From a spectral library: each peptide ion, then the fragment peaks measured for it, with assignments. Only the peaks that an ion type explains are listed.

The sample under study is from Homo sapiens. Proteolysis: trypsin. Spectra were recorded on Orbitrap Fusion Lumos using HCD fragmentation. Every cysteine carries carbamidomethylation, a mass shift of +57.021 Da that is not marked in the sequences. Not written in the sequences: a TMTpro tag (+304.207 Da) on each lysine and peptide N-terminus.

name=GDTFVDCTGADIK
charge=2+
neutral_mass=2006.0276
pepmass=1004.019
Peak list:
305.214[26] tag ion / 451.320[100] y1 / 477.263[72] b2 /
564.404[91] y2 / 578.311[30] b3 / 679.431[35] y3 /
725.379[34] b4 / 807.490[33] y5 / 824.447[39] b5 /
908.536[23] y6 / 939.474[71] b6 / 995.517[20] precursor-NH3^2 /
1068.567[40] y7 / 1183.593[26] y8 / 1184.597[33] y8 iso1 /
1443.636[44] b11
P(correct): 0.99